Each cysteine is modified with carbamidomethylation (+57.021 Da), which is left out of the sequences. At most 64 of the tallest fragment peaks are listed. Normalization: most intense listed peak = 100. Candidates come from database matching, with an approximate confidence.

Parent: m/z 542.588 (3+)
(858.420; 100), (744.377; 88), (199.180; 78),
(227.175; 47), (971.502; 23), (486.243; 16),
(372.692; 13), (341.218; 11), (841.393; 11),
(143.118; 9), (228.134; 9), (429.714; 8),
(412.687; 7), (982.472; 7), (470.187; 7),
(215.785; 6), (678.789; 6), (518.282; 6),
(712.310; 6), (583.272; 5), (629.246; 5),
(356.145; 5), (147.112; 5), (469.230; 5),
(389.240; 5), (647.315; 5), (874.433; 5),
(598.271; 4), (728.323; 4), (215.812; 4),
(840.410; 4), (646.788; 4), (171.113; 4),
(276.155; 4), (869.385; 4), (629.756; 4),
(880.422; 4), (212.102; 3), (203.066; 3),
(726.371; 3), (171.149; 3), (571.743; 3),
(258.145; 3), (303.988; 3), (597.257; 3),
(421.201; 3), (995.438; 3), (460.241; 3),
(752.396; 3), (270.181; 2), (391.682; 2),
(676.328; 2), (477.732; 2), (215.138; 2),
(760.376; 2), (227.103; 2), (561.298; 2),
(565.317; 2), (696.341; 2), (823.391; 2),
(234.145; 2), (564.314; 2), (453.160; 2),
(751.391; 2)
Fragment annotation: a2+ (143.118) | y1+ (147.112) | b2+ (171.113) | b3+ (270.181) | y4+ (561.298) | y9++ (571.743) | y10-CH4SO++ (597.257) | y10++ (629.246) | y11-CH4SO++ (646.788) | y5+ (676.328) | y11++ (678.789) | y12++ (728.323) | y6+ (823.391) | y7+ (880.422) | y8+ (995.438)
Top candidate: GLVVDM[+15.9949]DGFDEERK (high, 90%)
Elemental formula: C68H108N18O26S | Matched intensity: 10% | Observed mass: 1624.742 Da | Order not fixed by the main ion series: G1-L2, E11-R13
Probably co-isolated: ILNPEEIEK [z=2] - b2+ (227.175) | y2+ (276.155) | b3+ (341.218) | y3+ (389.240) | y4+ (518.282) | y6+ (744.377) | y7+ (858.420) | y8+ (971.502)

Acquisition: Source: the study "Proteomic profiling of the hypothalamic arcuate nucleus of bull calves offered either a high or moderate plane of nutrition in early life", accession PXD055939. Organism of origin: Bos taurus. Conditions of this sample: material: hypothalamic arcuate nucleus. Enzyme used for proteolysis: trypsin. Instrument: Q Exactive HF; fragmentation: HCD.